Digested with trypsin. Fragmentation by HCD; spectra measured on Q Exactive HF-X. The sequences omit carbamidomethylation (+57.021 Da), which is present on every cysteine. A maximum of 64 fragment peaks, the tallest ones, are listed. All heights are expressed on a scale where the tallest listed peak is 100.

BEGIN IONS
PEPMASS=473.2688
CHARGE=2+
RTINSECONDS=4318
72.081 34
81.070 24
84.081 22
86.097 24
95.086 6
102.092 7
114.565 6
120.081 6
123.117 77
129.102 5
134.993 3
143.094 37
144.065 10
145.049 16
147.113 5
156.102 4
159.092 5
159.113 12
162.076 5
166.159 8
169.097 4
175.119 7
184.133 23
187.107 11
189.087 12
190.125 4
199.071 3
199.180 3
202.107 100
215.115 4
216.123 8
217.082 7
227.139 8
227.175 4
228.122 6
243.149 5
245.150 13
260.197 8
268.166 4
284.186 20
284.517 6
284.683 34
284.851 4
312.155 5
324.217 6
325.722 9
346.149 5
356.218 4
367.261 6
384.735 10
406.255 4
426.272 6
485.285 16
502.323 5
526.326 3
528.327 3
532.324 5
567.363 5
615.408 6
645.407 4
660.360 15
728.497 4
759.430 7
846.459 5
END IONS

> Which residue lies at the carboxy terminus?
R, arginine.

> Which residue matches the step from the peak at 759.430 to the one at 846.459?
A difference of 87.029 is observed; it matches serine (S), residue mass 87.032.

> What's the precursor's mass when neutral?
Subtract 1.00728 from the m/z and multiply the result by 2: 944.523 Da.

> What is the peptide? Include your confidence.
VSVWWLR (very likely)

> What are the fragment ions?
[(72.08, "immonium V"), (86.10, "immonium L/I"), (660.36, "y4"), (159.11, "a2"), (187.11, "b2"), (175.12, "y1"), (759.43, "y5"), (846.46, "y6"), (159.09, "immonium W"), (169.10, "b2-H2O"), (268.17, "b3-H2O")]